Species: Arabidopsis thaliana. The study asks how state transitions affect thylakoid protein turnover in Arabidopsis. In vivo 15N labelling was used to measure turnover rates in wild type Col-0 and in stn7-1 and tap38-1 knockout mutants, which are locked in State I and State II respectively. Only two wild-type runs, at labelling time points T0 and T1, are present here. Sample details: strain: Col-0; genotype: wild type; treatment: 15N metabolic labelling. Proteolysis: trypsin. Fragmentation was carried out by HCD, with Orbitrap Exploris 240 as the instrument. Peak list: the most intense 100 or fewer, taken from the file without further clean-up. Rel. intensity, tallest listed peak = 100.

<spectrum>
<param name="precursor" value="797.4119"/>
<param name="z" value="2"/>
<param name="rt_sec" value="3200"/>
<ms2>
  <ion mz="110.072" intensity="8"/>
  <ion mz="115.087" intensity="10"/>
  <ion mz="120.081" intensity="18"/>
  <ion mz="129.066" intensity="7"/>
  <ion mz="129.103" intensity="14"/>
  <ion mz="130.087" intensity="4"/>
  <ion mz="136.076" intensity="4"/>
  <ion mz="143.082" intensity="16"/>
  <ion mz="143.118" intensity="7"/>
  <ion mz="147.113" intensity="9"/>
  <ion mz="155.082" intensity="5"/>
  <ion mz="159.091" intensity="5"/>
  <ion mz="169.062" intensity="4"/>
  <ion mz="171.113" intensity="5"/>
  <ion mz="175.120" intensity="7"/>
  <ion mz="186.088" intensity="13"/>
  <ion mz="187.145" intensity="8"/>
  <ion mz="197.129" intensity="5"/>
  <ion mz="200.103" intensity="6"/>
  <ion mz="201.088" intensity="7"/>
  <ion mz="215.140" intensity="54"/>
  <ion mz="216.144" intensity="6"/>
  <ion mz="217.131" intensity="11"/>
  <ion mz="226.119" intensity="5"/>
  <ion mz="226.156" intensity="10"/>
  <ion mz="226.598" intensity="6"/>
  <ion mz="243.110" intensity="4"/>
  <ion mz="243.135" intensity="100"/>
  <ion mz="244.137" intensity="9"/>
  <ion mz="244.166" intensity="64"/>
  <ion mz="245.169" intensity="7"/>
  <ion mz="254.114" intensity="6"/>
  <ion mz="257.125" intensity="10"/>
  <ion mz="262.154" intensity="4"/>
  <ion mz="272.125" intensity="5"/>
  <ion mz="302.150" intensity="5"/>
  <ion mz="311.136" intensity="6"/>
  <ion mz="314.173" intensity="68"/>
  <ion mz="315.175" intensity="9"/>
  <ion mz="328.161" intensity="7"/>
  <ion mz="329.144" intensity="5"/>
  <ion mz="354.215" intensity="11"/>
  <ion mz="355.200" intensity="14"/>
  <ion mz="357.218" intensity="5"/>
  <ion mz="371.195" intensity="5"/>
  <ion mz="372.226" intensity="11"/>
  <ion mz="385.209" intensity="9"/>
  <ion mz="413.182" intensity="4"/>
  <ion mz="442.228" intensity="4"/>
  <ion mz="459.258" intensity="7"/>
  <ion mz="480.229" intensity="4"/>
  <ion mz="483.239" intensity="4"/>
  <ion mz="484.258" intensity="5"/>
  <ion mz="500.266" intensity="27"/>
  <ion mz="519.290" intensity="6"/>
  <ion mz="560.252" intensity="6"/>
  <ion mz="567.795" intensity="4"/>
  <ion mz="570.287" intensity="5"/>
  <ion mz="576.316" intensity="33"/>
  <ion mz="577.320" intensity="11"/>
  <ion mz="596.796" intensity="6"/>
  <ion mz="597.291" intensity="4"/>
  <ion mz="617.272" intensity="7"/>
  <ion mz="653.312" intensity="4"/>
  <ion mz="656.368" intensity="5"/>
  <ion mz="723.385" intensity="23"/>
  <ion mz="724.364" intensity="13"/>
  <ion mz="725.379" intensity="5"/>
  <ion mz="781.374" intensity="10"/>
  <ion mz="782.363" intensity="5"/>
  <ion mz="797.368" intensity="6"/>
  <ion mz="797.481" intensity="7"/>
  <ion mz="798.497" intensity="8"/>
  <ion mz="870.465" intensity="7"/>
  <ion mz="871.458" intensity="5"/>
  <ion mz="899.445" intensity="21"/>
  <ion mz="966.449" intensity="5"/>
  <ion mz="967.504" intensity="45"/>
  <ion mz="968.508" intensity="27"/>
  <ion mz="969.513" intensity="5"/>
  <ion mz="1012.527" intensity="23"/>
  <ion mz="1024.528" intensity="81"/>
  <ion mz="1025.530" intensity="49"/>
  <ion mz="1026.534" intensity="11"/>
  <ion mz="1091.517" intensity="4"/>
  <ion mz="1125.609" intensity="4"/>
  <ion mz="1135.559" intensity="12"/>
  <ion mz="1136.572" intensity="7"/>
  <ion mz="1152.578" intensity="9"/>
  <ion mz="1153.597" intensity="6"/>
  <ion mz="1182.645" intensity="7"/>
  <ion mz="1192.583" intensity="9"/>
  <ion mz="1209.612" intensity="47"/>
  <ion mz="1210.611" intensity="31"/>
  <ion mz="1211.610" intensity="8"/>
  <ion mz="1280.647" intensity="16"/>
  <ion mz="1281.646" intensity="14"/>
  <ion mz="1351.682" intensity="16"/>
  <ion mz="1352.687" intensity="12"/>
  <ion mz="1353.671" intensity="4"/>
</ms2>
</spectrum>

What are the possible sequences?
LEAAGQGPFFGFQPK
Chance of being right: 99%

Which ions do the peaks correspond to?
147.113 y1, 244.166 y2, 372.226 y3, 519.290 y4, 576.316 y5, 723.385 y6, 967.504 y8, 484.258 y8++, 1024.528 y9, 1152.578 y10, 1209.612 y11, 1280.647 y12, 1351.682 y13, 243.135 b2, 314.173 b3, 385.209 b4, 442.228 b5, 570.287 b6, 724.364 b8, 129.103 y1-H2O, 130.087 y1-NH3, 226.156 y2-H2O, 354.215 y3-H2O, 355.200 y3-NH3, 1135.559 y10-NH3, 1192.583 y11-NH3, 596.796 y11-NH3++, 215.140 a2, 115.087 int AA-CO, 129.066 int AG, 143.082 int AA, 155.082 int GP, 186.088 int GQ, 200.103 int AAG, 201.088 int EA, 226.119 int QP, 243.110 int GQG, 254.114 int EAA-H2O, 257.125 int AGQ, 272.125 int EAA, 302.150 int GPF, 328.161 int AAGQ, 329.144 int EAAG, 480.229 int FGFQ, 120.081 F immonium, 216.144 a2 iso1, 244.137 b2 iso1, 245.169 y2 iso1, 315.175 b3 iso1, 577.320 y5 iso1, 968.508 y8 iso1, 969.513 y8 iso2, 1025.530 y9 iso1, 1026.534 y9 iso2, 1136.572 y10-NH3 iso1, 1210.611 y11 iso1, 1211.610 y11 iso2, 1281.646 y12 iso1, 1352.687 y13 iso1

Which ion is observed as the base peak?
Ion: b2. m/z: 243.135. Corresponds to the first 2 residues (LE), charge 1+.

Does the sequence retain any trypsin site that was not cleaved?
No missed sites.

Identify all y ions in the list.
y1, y2, y3, y4, y5, y6, y8, y9, y10, y11, y12 and y13.

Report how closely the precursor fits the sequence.
+6.6 ppm, based on a calculated m/z of 797.4066.